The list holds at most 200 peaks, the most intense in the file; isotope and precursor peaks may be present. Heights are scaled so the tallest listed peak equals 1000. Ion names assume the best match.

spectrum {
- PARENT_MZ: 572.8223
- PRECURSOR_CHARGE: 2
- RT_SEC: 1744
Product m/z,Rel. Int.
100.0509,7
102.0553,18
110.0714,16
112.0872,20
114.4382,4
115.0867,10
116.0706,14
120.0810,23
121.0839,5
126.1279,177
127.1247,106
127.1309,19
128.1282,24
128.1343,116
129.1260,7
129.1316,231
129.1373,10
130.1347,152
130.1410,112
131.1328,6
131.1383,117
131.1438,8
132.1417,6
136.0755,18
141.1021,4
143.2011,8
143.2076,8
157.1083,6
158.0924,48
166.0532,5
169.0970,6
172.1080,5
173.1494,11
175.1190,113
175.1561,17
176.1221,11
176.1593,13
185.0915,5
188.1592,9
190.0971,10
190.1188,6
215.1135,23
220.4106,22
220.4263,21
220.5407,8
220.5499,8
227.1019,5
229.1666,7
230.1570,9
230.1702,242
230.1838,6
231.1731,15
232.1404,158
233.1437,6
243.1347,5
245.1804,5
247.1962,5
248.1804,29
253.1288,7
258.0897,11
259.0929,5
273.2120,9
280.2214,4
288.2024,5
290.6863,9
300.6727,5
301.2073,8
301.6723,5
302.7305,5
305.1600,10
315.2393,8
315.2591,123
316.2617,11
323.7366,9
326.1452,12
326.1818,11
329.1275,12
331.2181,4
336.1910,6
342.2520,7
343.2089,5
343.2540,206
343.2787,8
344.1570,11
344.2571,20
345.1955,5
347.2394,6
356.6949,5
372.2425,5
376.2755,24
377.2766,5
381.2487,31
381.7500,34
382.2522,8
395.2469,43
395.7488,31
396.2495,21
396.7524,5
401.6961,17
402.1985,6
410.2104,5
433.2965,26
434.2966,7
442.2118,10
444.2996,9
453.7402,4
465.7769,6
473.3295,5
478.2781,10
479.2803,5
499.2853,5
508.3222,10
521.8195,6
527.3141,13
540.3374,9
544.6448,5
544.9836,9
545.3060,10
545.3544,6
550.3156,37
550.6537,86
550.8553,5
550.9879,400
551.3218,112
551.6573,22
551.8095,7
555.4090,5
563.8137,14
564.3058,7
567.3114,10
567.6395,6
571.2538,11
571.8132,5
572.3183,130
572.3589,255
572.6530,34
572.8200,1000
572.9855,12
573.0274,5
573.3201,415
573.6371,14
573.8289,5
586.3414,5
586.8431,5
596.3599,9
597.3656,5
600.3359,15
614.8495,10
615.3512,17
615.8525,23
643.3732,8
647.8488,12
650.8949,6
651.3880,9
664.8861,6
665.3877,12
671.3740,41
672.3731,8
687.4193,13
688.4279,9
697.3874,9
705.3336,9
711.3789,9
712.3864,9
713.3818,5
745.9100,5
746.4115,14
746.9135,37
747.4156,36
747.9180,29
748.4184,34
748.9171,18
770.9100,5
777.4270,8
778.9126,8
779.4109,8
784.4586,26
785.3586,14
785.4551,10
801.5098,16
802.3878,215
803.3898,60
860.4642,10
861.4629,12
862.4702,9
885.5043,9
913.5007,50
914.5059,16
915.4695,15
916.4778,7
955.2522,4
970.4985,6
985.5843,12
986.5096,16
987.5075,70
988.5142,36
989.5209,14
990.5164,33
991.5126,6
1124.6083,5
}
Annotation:
175.1190 → y1 +R
232.1404 → y2 +G
545.3060 → y5 +ALE
705.3336 → y6 +C(cam)
802.3878 → y7 +P
401.6961 → y7++
343.2540 → b1 +(tmt)-L
600.3359 → b3 +PC(cam)
671.3740 → b4 +A
784.4586 → b5 +L
913.5007 → b6 +E
157.1083 → y1-H2O
158.0924 → y1-NH3
215.1135 → y2-NH3
344.1570 → y3-NH3
785.3586 → y7-NH3
315.2591 → a1
885.5043 → a6
563.8137 → precursor-H2O++
564.3058 → precursor-NH3++
572.8200 → precursor++
329.1275 → PC(cam)A internal
442.2118 → PC(cam)AL internal
571.2538 → PC(cam)ALE internal
102.0553 → imm(E)
112.0872 → imm(R-NH3)
230.1702 → cleaved tag
126.1279 → reporter ion
127.1247 → reporter ion
127.1309 → reporter ion
128.1282 → reporter ion
128.1343 → reporter ion
129.1260 → reporter ion
129.1316 → reporter ion
129.1373 → reporter ion
130.1347 → reporter ion
130.1410 → reporter ion
131.1328 → reporter ion
131.1383 → reporter ion
131.1438 → reporter ion
132.1417 → reporter ion isotope
176.1221 → y1 isotope
231.1731 → cleaved tag isotope
233.1437 → y2 isotope
316.2617 → a1 isotope
344.2571 → b1 isotope
402.1985 → y7++ isotope
573.3201 → precursor++ isotope
672.3731 → b4 isotope
785.4551 → b5 isotope
803.3898 → y7 isotope
914.5059 → b6 isotope
Candidate peptides:
1) (tmt)-LPC(cam)ALEGR (prob. 99%)
Modifications: a TMT 6/10/11-plex tag on the N-terminus and carbamidomethylation on C3
Chemical formula: C46[13C]4H86N13[15N]O14S
Calculated mass: 1143.6273 Da
Precursor error: +2.4 ppm
Protein's organism: Oceanidesulfovibrio marinus
Order taken from the database: none

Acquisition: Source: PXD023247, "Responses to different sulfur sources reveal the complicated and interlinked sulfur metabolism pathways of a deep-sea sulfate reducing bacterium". Species sampled: Oceanidesulfovibrio marinus. Experimental condition: run type: fraction series; strain: CS1; material: cells. Protease: trypsin. The fragmentation method was HCD, and the measurements were made on Q Exactive Plus.